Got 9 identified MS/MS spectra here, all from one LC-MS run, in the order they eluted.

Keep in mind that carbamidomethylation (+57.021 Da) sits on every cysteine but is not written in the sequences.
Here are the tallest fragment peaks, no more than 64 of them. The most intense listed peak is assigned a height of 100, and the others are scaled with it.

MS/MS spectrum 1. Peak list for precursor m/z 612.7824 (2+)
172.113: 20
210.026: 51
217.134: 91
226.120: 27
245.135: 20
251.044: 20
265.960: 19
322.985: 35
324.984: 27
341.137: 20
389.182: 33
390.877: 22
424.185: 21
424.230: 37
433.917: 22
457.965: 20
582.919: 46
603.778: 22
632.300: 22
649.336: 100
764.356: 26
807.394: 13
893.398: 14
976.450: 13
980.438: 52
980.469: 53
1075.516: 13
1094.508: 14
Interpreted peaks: 217.134 a2, 226.120 internal PQ, 245.135 b2, 389.182 internal PQY, 424.230 y3, 603.778 precursor-H2O(2+), 632.300 y5-NH3, 649.336 y5, 764.356 y6, 893.398 y7, 980.438 y8, 1075.516 y9-H2O
Top candidate: MLSEDPQYNK (good, 90%)
Error: +0.8 ppm | Bond coverage: 5 of 9

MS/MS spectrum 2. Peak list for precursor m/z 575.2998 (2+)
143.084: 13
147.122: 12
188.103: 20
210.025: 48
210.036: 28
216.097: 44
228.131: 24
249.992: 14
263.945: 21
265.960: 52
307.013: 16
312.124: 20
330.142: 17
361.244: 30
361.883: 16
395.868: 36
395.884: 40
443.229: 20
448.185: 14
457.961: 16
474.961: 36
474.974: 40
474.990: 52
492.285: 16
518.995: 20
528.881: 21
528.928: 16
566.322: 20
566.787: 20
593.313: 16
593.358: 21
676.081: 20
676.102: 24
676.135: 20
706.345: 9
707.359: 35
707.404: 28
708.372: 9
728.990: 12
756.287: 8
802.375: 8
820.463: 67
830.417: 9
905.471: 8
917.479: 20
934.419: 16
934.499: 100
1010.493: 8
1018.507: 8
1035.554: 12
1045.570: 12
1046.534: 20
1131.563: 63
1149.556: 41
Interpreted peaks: 188.103 a2, 216.097 b2, 330.142 b3, 361.244 y3, 443.229 b4, 448.185 internal NTMT, 492.285 y4, 566.787 precursor-NH3(2+), 820.463 y7, 917.479 y8-NH3, 934.499 y8, 1018.507 y9-NH3, 1035.554 y9
Top candidate: NTNLNTMTLK (firm, 99%)
Error: -0.8 ppm | Bond coverage: 6 of 9

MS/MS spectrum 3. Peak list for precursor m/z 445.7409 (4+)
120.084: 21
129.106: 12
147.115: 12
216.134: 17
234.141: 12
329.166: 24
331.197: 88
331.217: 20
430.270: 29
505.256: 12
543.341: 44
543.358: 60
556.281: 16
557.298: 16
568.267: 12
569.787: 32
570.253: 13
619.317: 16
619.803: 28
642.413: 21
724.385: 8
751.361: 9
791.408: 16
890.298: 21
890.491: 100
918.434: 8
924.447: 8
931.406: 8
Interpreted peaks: 147.115 y1, 216.134 y2-H2O, 234.141 y2, 329.166 b3, 331.197 y3, 430.270 y4, 543.358 y5, 619.317 b11(2+), 642.413 y6, 751.361 b6
Top candidate: RGDKYMATSQVLVPSK (good, 90%)
Error: -0.2 ppm | Bond coverage: 8 of 15

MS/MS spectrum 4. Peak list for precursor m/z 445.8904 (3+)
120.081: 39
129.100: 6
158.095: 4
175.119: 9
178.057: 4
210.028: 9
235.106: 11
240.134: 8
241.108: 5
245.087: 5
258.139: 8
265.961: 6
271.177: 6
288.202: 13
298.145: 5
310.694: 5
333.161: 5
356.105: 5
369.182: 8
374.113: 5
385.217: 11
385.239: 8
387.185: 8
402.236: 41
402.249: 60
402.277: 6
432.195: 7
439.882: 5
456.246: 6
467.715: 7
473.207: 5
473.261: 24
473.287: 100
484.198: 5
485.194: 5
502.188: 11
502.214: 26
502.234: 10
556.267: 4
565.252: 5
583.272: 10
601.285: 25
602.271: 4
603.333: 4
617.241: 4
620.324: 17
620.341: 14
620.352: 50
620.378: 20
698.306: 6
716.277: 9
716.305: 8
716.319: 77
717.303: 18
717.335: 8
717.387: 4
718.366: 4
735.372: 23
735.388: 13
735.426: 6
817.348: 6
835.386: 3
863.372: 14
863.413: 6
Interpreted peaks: 120.081 immonium F, 158.095 y1-NH3, 175.119 y1, 240.134 b2-H2O, 271.177 y2-NH3, 288.202 y2, 369.182 b3-H2O, 385.217 y3-NH3, 387.185 b3, 402.249 y3, 432.195 b7(2+), 439.882 precursor-H2O(3+), 467.715 b8(2+), 473.287 y4, 484.198 b4-H2O, 485.194 b4-NH3, 502.214 b4, 583.272 b5-H2O, 601.285 b5, 603.333 y5-NH3, 620.352 y5, 698.306 b6-H2O, 716.305 b6, 718.366 y6-NH3, 735.372 y6, 835.386 a7, 863.372 b7
Top candidate: KEEDVDFANLR (firm, 99%)
Error: +2.0 ppm | Bond coverage: 8 of 10

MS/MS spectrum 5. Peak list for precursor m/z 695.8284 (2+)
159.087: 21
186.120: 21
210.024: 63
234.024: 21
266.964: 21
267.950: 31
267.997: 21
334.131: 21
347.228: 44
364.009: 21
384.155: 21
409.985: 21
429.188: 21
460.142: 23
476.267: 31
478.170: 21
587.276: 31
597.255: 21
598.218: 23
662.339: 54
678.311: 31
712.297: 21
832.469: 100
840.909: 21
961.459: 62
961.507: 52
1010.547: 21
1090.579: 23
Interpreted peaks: 347.228 y3, 476.267 y4, 598.218 b6-H2O, 662.339 y5, 832.469 y7, 961.507 y8
Top candidate: EGNEEGLWETVK (good, 90%)
Error: +0.7 ppm | Bond coverage: 5 of 11

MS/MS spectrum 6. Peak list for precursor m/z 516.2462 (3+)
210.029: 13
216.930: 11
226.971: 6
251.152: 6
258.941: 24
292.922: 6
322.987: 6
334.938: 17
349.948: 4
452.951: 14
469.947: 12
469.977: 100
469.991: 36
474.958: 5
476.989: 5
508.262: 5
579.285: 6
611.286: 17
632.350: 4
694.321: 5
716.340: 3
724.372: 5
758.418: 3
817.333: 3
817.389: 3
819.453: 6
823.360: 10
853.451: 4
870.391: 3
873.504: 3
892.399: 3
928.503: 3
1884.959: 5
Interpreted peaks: 251.152 b2, 579.285 b5, 611.286 y5, 694.321 b6, 724.372 y6, 823.360 b7
Top candidate: HIEQADELFMDAK (good, 90%)
Error: +2.2 ppm | Bond coverage: 5 of 12

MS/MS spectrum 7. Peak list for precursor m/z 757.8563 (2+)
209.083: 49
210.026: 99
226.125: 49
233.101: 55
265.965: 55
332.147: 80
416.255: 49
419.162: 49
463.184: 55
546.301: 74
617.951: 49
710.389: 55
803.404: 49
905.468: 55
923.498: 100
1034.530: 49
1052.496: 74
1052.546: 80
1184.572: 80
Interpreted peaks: 332.147 b3, 463.184 b4, 905.468 y8-H2O, 923.498 y8, 1034.530 y9-H2O, 1052.546 y9
Top candidate: TTEMETLYDLGNK (good, 90%)
Error: +0.7 ppm | Bond coverage: 3 of 12

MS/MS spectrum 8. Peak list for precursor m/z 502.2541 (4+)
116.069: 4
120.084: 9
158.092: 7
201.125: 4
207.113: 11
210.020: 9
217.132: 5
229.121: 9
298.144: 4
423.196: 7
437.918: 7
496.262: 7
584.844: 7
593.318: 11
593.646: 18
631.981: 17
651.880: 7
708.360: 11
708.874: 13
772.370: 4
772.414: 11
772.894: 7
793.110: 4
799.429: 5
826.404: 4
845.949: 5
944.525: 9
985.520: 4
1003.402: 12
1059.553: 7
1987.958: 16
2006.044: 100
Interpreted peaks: 158.092 y1-NH3, 201.125 a2, 229.121 b2, 298.144 b3-H2O, 708.360 y11(2+), 944.525 y7, 1059.553 y8
Top candidate: IDSFQNEIDKLENERR (good, 90%)
Error: +0.4 ppm | Bond coverage: 4 of 15

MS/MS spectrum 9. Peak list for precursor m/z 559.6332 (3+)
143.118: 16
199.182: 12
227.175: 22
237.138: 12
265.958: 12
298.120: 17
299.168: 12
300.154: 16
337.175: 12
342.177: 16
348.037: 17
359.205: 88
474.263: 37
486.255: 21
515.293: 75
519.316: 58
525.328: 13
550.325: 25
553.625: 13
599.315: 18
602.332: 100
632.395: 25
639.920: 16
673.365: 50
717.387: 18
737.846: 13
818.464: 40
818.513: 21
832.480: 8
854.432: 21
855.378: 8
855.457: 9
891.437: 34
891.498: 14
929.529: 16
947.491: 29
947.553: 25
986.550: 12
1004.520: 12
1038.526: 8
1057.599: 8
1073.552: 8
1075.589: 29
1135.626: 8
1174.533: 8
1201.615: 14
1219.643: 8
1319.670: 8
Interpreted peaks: 199.182 a2, 227.175 b2, 300.154 internal DLA, 342.177 y3-NH3, 359.205 y3, 515.293 y5, 553.625 precursor-H2O(3+), 602.332 y6, 673.365 y7, 891.437 b8, 1004.520 b9, 1201.615 b12-H2O, 1219.643 b12
Top candidate: LLIYDASDLASGVPSR (good, 90%)
Error: -0.2 ppm | Bond coverage: 7 of 15

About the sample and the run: Enzymatic digestion was performed using trypsin.